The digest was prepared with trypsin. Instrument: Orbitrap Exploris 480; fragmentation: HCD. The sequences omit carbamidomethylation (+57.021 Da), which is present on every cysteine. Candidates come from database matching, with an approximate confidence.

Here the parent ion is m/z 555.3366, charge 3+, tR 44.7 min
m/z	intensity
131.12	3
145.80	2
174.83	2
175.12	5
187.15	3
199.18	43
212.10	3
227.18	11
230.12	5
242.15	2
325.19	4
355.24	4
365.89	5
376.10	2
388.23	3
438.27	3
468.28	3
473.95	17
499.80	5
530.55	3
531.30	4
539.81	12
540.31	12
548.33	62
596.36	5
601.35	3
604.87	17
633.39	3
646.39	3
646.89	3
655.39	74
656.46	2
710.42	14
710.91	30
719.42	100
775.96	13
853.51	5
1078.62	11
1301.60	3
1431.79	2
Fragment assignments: 175.12 = y1 | 388.23 = y4 | 601.35 = y6 | 499.80 = y9 2+ | 548.33 = y10 2+ | 604.87 = y11 2+ | 655.39 = y12 2+ | 719.42 = y13 2+ | 775.96 = y14 2+ | 227.18 = b2 | 355.24 = b3 | 853.51 = y8-NH3 | 1078.62 = y10-NH3 | 539.81 = y10-NH3 2+ | 596.36 = y11-NH3 2+ | 646.39 = y12-H2O 2+ | 710.42 = y13-H2O 2+ | 710.91 = y13-NH3 2+ | 438.27 = b4-H2O | 199.18 = a2 | 212.10 = int(QT-H2O) | 230.12 = int(QT) | 242.15 = int(LQ) | 540.31 = y10-NH3 2+ isotope | 646.89 = y12-H2O 2+ isotope
Sequence: LLQTLPQLRNVGGVR
How sure: firm, 99%
PTMs: none
Elemental formula: C73H130N24O20
Theoretical neutral mass: 1662.9893 Da
Mass error: -0.8 ppm
Stretches of unproven order: Q7-R9, N10-V11, G12-V14